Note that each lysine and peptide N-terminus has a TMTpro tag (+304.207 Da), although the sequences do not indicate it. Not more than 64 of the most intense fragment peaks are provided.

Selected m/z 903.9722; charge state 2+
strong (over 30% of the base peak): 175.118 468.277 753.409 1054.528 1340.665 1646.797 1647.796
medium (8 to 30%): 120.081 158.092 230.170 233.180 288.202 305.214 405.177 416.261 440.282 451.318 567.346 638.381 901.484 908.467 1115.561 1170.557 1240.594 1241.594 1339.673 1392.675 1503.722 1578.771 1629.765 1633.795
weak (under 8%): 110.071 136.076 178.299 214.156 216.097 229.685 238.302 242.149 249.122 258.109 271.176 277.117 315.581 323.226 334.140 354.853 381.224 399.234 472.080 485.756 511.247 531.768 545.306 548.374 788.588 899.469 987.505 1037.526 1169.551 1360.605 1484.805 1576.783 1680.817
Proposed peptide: YVADFSQFEQIR (0.99)
Mods: only the fixed ones
Molecular formula: C77[13C]7H124N18[15N]2O24
Matched intensity: 47%
Bond coverage: 10 of 11
Precursor neutral mass: 1805.930 Da
Order not fixed by the main ion series: F5-S6
Interpreted peaks: 1054.53 = y_8, 468.28 = b_1, 175.12 = y_1, 753.41 = b_4, 416.26 = y_3, 440.28 = a_1, 305.21 = tag ion, 567.35 = b_2, 120.08 = imm(F), 158.09 = y_1-17, 638.38 = b_3, 1240.59 = y_10, 405.18 = QFE internal, 288.20 = y_2, 1115.56 = b_7, 545.31 = y_4, 136.08 = imm(Y), 1169.55 = y_9, 399.23 = y_3-17, 271.18 = y_2-17, 987.51 = b_6, 216.10 = SQ internal, 258.11 = EQ internal, 277.12 = FE internal, 334.14 = ADF internal, 242.15 = QI internal, 214.16 = QI-28 internal, 249.12 = FE-28 internal

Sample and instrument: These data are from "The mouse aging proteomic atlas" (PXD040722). Species of origin: Mus musculus. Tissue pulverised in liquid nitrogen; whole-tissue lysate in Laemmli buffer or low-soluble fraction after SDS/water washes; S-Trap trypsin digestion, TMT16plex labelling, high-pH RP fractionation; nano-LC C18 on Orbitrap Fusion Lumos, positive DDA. Experimental condition: strain: C57BL/6J; genotype: wild type; mixed in run: ages 6, 15, 24 and 30 months. Peptides were generated by digestion with trypsin. The data come from Orbitrap Fusion Lumos.